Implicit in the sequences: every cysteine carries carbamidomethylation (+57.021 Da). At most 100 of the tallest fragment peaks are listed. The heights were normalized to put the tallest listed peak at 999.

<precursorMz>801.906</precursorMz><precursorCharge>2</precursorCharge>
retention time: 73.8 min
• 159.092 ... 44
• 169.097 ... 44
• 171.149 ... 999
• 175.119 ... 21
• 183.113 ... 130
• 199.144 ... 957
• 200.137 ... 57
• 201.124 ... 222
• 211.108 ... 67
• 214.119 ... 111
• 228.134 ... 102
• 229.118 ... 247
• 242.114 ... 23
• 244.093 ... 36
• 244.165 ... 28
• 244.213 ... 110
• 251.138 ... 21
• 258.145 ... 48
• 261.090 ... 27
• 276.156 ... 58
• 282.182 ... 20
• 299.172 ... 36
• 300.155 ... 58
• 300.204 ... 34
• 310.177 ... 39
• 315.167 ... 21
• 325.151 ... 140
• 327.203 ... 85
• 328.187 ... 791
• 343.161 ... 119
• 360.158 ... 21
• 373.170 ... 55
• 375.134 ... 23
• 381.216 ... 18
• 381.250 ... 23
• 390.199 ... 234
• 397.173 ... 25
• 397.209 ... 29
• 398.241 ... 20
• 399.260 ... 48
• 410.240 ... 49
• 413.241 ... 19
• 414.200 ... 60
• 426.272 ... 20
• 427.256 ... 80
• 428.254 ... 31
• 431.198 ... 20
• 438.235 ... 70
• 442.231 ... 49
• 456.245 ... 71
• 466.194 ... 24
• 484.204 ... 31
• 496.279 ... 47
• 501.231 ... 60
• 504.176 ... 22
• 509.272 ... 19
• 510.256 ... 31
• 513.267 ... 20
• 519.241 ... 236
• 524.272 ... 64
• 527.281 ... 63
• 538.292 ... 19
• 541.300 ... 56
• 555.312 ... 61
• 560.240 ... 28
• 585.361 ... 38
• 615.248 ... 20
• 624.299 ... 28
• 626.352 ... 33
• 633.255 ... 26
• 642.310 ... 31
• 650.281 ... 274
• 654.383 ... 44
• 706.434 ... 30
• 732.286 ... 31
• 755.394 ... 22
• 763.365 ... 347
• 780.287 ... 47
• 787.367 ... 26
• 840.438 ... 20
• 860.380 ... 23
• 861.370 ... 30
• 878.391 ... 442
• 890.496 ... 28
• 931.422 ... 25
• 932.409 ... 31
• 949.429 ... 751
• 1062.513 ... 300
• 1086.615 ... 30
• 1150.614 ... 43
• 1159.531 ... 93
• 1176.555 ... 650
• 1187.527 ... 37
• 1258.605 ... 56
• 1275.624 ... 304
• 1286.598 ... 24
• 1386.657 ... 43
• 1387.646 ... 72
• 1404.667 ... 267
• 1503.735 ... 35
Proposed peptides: {"VVEVNLADLMENEK": 0.99}
PTMs: none | Explained intensity: 85% | Bonds covered: 12 of 13 | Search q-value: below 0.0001 | Stretches of unproven order: E13-K14
Peak assignments: 171.149 = a2+, 199.144 = b2+, 200.137 = internal NL-CO, 201.124 = internal VE-CO, 211.108 = internal VE-H2O, 214.119 = internal VN, 228.134 = internal NL, 229.118 = internal VE, 244.093 = internal EN, 258.145 = y2-H2O+, 261.090 = internal ME, 276.156 = y2+, 299.172 = internal NLA, 300.155 = internal LAD, 310.177 = b3-H2O+, 325.151 = internal EVN-H2O, 327.203 = internal VNL, 328.187 = b3+, 343.161 = internal EVN, 360.158 = internal DLM, 373.170 = y3-NH3+, 375.134 = internal MEN, 390.199 = y3+, 398.241 = internal VNLA, 399.260 = a4+, 413.241 = internal LADL, 414.200 = internal NLAD, 427.256 = b4+, 431.198 = internal ADLM, 442.231 = internal VEVN, 456.245 = internal EVNL, 501.231 = y4-H2O+, 504.176 = internal MENE, 519.241 = y4+, 524.272 = b5-NH3+, 541.300 = b5+, 633.255 = y5-NH3+, 650.281 = y5+, 654.383 = b6+, 763.365 = y6+, 840.438 = b8+, 860.380 = y7-H2O+, 861.370 = y7-NH3+, 878.391 = y7+, 931.422 = y8-H2O+, 932.409 = y8-NH3+, 949.429 = y8+, 1062.513 = y9+, 1159.531 = y10-NH3+, 1176.555 = y10+, 1258.605 = y11-NH3+, 1275.624 = y11+, 1386.657 = y12-H2O+, 1387.646 = y12-NH3+, 1404.667 = y12+, 1503.735 = y13+

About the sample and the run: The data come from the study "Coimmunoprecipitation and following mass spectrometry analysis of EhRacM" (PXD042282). Source organism: Entamoeba histolytica HM-1:IMSS. Experimental condition: strain: HM-1:IMSS; material: trophozoites; genotype: empty vector (pEhEx-HA mock); treatment: DSP crosslinking; medium: BIS medium; extract: anti-HA co-immunoprecipitation eluate. The peptides come from proteins digested with trypsin. The measurements were made on Orbitrap Fusion Lumos.